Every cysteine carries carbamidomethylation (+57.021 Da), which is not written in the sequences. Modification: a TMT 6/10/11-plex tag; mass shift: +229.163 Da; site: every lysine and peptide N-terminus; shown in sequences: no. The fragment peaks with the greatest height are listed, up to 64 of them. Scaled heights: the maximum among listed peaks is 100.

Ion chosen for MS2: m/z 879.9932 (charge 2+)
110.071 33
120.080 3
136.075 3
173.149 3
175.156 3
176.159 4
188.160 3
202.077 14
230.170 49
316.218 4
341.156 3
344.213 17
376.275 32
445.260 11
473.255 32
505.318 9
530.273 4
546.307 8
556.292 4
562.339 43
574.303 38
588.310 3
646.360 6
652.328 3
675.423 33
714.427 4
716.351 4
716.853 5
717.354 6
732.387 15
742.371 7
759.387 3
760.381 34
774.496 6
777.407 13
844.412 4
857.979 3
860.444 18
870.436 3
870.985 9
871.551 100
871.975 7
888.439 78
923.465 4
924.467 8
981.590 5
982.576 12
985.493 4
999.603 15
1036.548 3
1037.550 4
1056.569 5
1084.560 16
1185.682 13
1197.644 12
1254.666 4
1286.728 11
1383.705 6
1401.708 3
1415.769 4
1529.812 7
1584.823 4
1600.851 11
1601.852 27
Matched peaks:
- 230.170: cleaved tag
- 316.218: a1
- 344.213: b1
- 376.275: y1
- 445.260: a2
- 473.255: b2
- 505.318: y2
- 546.307: a3
- 556.292: b3-H2O
- 562.339: y3
- 574.303: b3
- 675.423: y4
- 732.387: a4
- 742.371: b4-H2O
- 760.381: b4
- 774.496: y5
- 860.444: a5
- 870.436: b5-H2O
- 870.985: parent-H2O²⁺
- 871.551: y6
- 888.439: b5
- 981.590: y7-H2O
- 982.576: y7-NH3
- 985.493: b6
- 999.603: y7
- 1056.569: a7
- 1084.560: b7
- 1185.682: y8
- 1197.644: b8
- 1254.666: b9
- 1286.728: y9
- 1383.705: b10
- 1415.769: y10
Ranking:
1. NETWQPVLGEK (0.99)
Mods: only the fixed ones; Precursor mass error: +0.0 ppm; Share of listed intensity explained: 76%; Order taken from the database: none

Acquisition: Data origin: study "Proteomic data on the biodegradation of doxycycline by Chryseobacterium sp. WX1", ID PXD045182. The sample was obtained from Chryseobacterium sp. P567. Conditions of this sample: strain: WX1; material: cells; time: 24 h; medium: doxycycline degradation medium. Peptides were produced with trypsin as the protease. Acquisition: HCD on Orbitrap Exploris 480.